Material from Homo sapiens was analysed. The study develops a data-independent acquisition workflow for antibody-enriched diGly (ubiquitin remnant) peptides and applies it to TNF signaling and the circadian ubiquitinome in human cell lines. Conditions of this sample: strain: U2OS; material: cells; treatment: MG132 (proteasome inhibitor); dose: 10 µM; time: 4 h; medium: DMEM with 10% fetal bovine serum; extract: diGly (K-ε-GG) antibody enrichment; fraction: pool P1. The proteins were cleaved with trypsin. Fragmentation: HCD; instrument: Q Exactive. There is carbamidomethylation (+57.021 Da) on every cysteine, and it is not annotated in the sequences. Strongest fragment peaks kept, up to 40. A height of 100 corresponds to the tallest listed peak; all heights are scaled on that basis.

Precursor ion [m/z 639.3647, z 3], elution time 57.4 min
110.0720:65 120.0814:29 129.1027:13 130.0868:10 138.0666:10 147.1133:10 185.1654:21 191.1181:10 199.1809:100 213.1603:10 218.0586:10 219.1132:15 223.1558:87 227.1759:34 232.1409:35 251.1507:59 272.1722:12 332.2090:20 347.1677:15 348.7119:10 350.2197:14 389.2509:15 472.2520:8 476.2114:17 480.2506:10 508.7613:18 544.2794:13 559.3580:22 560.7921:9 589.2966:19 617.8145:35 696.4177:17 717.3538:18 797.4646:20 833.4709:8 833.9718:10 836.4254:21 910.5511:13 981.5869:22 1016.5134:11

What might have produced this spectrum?
HIVIDGSNVAITHGLK[GG]K, 0.99

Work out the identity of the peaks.
y1 at 147.11, y2 at 389.25, y4 at 559.36, y5 at 696.42, y5++ at 348.71, y6 at 797.46, y7 at 910.55, y8 at 981.59, y15++ at 833.47, b2 at 251.15, b3 at 350.22, b8 at 836.43, y1-H2O at 129.10, y1-NH3 at 130.09, b3-H2O at 332.21, a2 at 223.16, internal-IV-CO at 185.17, internal-IV at 213.16, immonium H at 110.07, y15++ isotope at 833.97

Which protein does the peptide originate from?
NEDD4-binding protein 1 (N4BP1, O75113), residues 619 to 635.

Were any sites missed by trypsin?
Count: 0.

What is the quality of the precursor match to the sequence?
The expected m/z is 639.3619, making the error +4.3 ppm.